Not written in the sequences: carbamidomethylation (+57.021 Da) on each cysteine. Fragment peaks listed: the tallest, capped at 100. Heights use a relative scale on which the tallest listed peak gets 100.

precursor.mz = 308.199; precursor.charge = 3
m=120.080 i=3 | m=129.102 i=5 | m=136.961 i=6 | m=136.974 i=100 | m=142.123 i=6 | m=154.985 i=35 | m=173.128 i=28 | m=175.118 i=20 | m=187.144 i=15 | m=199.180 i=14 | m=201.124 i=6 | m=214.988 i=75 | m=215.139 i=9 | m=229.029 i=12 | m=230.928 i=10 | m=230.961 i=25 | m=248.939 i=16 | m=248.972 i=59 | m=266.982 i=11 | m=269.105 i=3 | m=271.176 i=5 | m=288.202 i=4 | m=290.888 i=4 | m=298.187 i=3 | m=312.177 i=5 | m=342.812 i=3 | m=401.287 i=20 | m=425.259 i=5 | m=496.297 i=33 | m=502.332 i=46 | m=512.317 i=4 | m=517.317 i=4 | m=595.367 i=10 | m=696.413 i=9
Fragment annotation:
175.118  y1 +R
312.177  y2 +H
425.259  y3 +L
496.297  y4 +A
595.367  y5 +V
298.187  y5 2+
696.413  y6 +T
199.180  a2
Putative IDs:
1. LITVALHR (99%)
PTMs: none
Molecular formula: C42H75N13O10
Calculated mass: 921.5760 Da
Explained intensity: 16%
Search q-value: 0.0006
Protein match: eEF1A lysine and N-terminal methyltransferase (METTL13, Q8N6R0)
Taxon: Homo sapiens
Measured neutral mass: 921.575 Da
Residues the ladder does not order: none

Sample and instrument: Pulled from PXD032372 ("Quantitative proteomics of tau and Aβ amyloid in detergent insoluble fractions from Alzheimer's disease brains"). Biological source: Homo sapiens. Experimental condition: material: frontal cortex; clinical group: Alzheimer's disease. Proteins were cut into peptides with trypsin. Mass spectrometer: Orbitrap Eclipse. Fragmentation method: HCD.